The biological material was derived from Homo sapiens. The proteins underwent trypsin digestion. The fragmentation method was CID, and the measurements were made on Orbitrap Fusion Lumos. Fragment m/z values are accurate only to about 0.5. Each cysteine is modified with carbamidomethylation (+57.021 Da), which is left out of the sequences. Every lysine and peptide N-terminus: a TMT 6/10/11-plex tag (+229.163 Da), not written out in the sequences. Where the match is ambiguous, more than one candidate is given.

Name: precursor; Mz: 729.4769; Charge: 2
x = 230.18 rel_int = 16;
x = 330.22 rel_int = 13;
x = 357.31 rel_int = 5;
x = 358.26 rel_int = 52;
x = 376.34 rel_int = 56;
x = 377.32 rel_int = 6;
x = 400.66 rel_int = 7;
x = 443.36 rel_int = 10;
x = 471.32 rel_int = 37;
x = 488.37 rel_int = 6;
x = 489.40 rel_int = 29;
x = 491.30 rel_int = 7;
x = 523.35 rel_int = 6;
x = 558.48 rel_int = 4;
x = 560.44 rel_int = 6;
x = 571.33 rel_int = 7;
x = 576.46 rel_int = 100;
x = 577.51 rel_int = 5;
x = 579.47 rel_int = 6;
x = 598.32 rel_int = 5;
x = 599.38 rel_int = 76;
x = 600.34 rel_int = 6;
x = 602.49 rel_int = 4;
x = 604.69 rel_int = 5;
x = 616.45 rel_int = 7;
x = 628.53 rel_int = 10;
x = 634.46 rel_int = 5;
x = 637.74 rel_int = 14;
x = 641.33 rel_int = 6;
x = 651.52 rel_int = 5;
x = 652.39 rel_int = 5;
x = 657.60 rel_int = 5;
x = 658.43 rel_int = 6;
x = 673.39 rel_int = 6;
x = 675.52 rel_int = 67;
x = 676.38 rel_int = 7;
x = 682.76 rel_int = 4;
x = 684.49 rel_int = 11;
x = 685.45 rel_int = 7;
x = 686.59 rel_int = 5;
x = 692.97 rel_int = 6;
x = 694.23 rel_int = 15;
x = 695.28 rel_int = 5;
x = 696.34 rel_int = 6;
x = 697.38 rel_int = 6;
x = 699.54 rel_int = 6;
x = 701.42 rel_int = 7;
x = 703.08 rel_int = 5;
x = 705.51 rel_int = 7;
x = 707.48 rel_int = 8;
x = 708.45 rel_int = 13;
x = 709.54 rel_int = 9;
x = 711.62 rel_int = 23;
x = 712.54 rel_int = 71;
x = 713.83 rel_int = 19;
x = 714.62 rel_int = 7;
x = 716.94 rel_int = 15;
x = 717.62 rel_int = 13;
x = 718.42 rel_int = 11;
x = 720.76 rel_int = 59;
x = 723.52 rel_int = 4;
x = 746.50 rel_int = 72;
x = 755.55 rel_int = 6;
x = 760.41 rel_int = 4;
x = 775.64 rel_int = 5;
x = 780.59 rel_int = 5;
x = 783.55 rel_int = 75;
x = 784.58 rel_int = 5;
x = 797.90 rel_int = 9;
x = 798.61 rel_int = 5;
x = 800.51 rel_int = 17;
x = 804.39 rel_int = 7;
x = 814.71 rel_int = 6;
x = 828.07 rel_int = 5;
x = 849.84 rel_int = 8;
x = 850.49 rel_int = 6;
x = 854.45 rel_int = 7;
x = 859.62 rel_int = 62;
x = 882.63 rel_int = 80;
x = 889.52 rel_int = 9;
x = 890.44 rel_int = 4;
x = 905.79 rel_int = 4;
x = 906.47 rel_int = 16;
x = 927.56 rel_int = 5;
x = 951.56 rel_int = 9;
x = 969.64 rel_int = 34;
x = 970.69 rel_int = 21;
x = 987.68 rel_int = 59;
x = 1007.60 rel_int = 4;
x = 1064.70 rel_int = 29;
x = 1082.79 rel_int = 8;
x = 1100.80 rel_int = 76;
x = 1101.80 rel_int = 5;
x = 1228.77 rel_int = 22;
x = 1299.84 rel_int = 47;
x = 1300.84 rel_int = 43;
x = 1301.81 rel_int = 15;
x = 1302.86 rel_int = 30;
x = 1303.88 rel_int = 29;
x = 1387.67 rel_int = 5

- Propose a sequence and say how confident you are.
  QLQLAVSLK (confidence 0.99)

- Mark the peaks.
  376.34: y1
489.40: y2
576.46: y3
675.52: y4
746.50: y5
859.62: y6
987.68: y7
1100.80: y8
358.26: b1
471.32: b2
599.38: b3
712.54: b4
783.55: b5
882.63: b6
969.64: b7
558.48: y3-H2O
658.43: y4-NH3
951.56: b7-H2O
1064.70: b8-H2O
330.22: a1
443.36: a2
571.33: a3
684.49: a4
755.55: a5
1082.79: b8 or y8-H2O
720.76: p-H2O++
377.32: y1 M+1
577.51: y3 M+1
600.34: b3 M+1
676.38: y4 M+1
784.58: b5 M+1
1101.80: y8 M+1

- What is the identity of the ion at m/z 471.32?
  That's b2 at m/z 471.32, in other words the first 2 residues (QL), charge 1+.

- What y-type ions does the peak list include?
  y1, y2, y3, y4, y5, y6, y7 and y8.

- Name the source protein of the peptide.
  3'-5' RNA nuclease TATDN2 (TATDN2, Q93075), residues 616 to 624.